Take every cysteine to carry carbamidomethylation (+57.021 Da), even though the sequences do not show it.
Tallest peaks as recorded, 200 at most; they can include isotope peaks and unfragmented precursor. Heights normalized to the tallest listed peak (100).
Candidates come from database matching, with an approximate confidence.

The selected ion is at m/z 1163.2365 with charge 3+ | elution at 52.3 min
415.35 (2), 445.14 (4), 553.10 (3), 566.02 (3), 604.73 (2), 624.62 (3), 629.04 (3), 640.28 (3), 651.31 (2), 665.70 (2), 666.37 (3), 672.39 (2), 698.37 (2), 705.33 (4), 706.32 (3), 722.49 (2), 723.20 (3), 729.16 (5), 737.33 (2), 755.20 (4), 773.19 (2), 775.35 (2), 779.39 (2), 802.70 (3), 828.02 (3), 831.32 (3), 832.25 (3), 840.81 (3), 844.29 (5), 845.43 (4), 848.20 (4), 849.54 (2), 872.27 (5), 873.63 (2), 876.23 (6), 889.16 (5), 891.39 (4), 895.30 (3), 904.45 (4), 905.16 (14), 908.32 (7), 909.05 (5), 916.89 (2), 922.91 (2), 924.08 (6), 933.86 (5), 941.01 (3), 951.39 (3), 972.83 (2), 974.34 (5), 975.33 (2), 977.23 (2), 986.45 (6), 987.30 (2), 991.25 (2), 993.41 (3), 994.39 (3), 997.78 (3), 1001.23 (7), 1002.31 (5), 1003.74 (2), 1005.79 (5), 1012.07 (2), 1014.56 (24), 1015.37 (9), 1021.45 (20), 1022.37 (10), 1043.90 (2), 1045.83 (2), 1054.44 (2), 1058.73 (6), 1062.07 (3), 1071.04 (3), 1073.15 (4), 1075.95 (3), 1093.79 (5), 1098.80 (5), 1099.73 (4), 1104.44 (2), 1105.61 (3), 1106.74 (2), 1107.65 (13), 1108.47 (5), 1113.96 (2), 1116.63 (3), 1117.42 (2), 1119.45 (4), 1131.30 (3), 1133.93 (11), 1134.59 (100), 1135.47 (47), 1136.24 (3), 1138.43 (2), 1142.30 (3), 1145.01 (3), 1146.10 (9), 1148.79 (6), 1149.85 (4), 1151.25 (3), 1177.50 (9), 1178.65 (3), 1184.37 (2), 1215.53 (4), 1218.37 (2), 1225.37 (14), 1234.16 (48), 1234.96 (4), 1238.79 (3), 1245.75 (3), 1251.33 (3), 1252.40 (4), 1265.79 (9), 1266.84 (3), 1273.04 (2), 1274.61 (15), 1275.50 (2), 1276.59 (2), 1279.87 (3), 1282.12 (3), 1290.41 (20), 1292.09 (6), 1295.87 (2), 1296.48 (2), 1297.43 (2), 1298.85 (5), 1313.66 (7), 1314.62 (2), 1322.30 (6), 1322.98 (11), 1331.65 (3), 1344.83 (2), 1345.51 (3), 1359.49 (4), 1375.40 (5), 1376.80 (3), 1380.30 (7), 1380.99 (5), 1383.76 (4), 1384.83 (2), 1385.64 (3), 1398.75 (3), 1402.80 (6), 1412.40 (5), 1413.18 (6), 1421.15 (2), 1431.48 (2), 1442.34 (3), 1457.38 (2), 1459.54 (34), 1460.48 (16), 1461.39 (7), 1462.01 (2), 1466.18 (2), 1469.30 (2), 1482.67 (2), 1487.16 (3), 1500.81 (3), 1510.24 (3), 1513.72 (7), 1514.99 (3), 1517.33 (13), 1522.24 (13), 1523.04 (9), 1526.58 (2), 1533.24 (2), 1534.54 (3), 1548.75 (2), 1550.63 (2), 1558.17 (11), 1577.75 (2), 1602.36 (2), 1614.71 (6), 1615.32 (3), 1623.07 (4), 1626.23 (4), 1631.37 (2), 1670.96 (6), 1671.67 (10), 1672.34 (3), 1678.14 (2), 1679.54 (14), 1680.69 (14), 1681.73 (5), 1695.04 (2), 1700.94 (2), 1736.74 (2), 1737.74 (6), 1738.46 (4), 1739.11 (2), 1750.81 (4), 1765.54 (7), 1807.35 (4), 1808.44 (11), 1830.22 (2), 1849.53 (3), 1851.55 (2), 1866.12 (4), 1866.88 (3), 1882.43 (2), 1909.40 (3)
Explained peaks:
445.14,y4+
729.16,y7+ +GNI
844.29,y8+ +D
1274.61,y12+
1459.54,y14+ +GQ
1679.54,y16+ +GY
1750.81,y17+ +A
1014.56,y20++ +GYG
1177.50,y23++ +PND
1234.16,y24++ +L
1290.41,y25++ +L
1517.33,y29++
908.32,b8+
1021.45,b9+ +L
1134.59,b10+ +L
1345.51,b12+ +PN
1737.74,b16+
1808.44,b17+ +A
905.16,b17++
1107.65,b21++
1265.79,b24++ +TDT
1322.98,b25++ +L
1522.24,b29++
1558.17,b30++ +A
1671.67,b32++ +NL
1225.37,y24-NH3++ or y24-H2O++
1022.37,b9+ 13C
1135.47,b10+ 13C
1275.50,y12+ 13C
Possible identities: {"AHDMPLGWLLPNDGYGAGYGQTDTLDGNIANLK": "fairly confident"}
Mods: none
Monoisotopic mass: 3486.6514 Da
Explained intensity: 45%
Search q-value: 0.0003
Protein: Glycoside hydrolase family 31 (Amuc_1008, B2UQU9)
Precursor neutral mass: 3486.688 Da

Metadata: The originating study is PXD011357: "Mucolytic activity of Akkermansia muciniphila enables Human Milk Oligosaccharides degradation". Origin (species): Akkermansia muciniphila ATCC BAA-835. Sample details: strain: Muc T (ATCC BAA-835); material: cells; genotype: wild type; medium: basal medium with 0.5% purified mucin; time: 15 h. Digestion: trypsin. Instrument: LTQ Orbitrap; fragmentation: CID. Fragment m/z values are accurate only to about 0.5.